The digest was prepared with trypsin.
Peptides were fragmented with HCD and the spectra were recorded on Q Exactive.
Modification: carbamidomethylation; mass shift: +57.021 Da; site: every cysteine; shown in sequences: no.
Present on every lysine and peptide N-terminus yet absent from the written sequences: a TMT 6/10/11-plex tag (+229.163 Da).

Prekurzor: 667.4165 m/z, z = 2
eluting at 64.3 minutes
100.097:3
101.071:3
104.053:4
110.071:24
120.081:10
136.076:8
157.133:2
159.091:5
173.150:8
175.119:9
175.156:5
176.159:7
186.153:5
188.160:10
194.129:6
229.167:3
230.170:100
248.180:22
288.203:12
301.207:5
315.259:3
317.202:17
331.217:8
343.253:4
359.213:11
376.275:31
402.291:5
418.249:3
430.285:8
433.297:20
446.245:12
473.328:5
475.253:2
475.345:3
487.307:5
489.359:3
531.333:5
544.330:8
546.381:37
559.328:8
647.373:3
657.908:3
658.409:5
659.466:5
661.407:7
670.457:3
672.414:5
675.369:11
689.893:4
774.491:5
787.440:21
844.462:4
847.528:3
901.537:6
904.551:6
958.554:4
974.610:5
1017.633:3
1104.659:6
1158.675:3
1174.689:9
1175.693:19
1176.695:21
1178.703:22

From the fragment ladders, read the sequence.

Neutral mass 1332.818 Da (precursor m/z 667.4165, 2+).

The y-ion series, read from the C-terminus, with a start of 19.018 (water plus a proton):
y1 376.275: +357.257 = K(+229.16)
y2 433.297: +57.022 = G
y3 546.381: +113.084 = L/I
y4 659.466: +113.085 = L/I
y6 847.528: +188.062 = a gap, perhaps G + M, or S + T
y7 904.551: +57.023 = G
y8 1017.633: +113.082 = L/I
Mass difference, last y ion to MH+: 316.19 = S with the terminal +229.16

b ladder as read from the N-terminus, with a proton (1.007) as the base:
b1 317.202: +316.195 = S with the terminal +229.16
b2 430.285: +113.083 = L/I
b3 487.307: +57.022 = G
b4 544.330: +57.023 = G
b5 675.369: +131.039 = M
b7 901.537: +226.168 = maybe L/I + L/I
b8 958.554: +57.017 = G
(MH+ - H2O) less the final b ion: 357.26 = K(+229.16)

The matching peptide is SLGGMLIGK; 1332.820 Da is its calculated mass. The masses do not tell L from I, so that choice is not read from the ladders.

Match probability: 0.99
What each peak is:
376.275 → y1
433.297 → y2
546.381 → y3
659.466 → y4
847.528 → y6
904.551 → y7
1017.633 → y8
317.202 → b1
430.285 → b2
487.307 → b3
544.330 → b4
675.369 → b5
901.537 → b7
958.554 → b8
402.291 → a2
647.373 → a5
658.409 → precursor-H2O^2
104.053 → immonium M
230.170 → tag ion